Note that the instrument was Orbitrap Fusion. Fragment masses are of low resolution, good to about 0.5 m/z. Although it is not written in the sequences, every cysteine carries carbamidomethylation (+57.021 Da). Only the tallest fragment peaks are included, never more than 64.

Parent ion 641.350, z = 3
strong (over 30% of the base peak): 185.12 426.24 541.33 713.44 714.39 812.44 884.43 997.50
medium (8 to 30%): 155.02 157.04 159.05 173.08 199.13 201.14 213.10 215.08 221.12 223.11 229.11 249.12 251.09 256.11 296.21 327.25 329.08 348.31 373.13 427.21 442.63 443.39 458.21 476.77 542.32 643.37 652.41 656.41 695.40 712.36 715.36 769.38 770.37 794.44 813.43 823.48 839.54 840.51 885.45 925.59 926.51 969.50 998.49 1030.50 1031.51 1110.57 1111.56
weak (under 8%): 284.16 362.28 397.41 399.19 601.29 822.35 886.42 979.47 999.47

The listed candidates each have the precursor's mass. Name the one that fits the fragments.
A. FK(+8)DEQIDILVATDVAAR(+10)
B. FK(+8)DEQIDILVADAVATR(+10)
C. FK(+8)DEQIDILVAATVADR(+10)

A
Matched b and y ions: 17 for A, 14 for B and 13 for C.

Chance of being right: 0.99
Peak identities: 713.44 y7, 812.44 y8, 426.24 y4, 884.43 b7, 185.12 y1, 997.50 b8, 541.33 y5, 714.39 y7 isotope, 813.43 y8 isotope, 885.45 b7 isotope, 998.49 b8 isotope, 1110.57 b9, 925.59 y9, 695.40 y7-18, 769.38 b6, 327.25 y3, 1111.56 b9 isotope, 656.41 b5, 794.44 y8-18, 427.21 y4 isotope, 442.63 b7(2+), 256.11 y2, 926.51 y9 isotope, 770.37 b6 isotope, 284.16 b2, 399.19 b3, 979.47 b8-18